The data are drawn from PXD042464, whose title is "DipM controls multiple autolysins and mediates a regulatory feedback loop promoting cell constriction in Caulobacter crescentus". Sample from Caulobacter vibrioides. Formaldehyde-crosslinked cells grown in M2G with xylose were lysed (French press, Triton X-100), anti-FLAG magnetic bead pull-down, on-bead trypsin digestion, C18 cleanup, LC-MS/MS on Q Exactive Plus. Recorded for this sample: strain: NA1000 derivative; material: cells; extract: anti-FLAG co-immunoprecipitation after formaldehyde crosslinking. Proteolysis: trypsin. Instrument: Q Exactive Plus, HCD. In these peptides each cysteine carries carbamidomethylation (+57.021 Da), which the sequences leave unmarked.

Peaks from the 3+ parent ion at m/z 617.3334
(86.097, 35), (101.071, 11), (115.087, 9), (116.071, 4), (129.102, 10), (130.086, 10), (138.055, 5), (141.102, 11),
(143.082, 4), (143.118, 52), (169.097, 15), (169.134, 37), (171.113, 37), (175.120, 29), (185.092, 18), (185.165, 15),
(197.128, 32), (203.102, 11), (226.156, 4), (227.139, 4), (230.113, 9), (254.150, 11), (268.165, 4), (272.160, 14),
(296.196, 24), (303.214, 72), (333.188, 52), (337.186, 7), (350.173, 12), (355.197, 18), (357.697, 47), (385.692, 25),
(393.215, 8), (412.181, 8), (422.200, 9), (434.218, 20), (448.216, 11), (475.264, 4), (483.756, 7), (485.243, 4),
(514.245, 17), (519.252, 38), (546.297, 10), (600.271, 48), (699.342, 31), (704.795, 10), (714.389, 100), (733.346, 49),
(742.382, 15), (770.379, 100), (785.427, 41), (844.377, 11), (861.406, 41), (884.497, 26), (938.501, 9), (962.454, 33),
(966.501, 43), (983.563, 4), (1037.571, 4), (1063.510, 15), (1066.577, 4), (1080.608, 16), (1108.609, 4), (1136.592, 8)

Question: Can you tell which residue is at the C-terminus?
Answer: It is arginine (R).

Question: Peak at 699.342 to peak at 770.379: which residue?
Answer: Taking the difference yields 71.037, in agreement with alanine (A), residue mass 71.037.

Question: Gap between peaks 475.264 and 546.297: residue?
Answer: The spacing comes out at 71.033. That corresponds to alanine (A), residue mass 71.037.

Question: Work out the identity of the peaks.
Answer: 175.120 [y1 +R]; 303.214 [y2 +K]; 475.264 [y4 +GD]; 546.297 [y5 +A]; 714.389 [y7 +PA]; 357.697 [y7++]; 785.427 [y8 +A]; 393.215 [y8++]; 884.497 [y9 +V]; 983.563 [y10 +V]; 1080.608 [y11 +P]; 485.243 [b5]; 600.271 [b6 +D]; 699.342 [b7 +V]; 350.173 [b7++]; 770.379 [b8 +A]; 385.692 [b8++]; 434.218 [b9++ +P]; 966.501 [b10 +V]; 483.756 [b10++]; 1136.592 [b12 +VA]; 742.382 [a8]; 938.501 [a10]; 1108.609 [a12]; 115.087 [int AA-CO]; 141.102 [int AP-CO]; 143.082 [int AA]; 169.097 [int AP]; 169.134 [int PV-CO]; 197.128 [int PV]; 268.165 [int VAP]; 296.196 [int PVV]; 412.181 [int PAAGD]

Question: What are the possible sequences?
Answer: RAAGEDVAPVVAPAAGDKR
Reliability: very high, 99%
Further peaks fit a co-eluting peptide: GLTTQDVADGTR (2+, m/z 617.31): 171.113 [b2]; 272.160 [b3]; 333.188 [y3]; 448.216 [y4]; 519.252 [y5]; 733.346 [y7]; 861.406 [y8]; 962.454 [y9]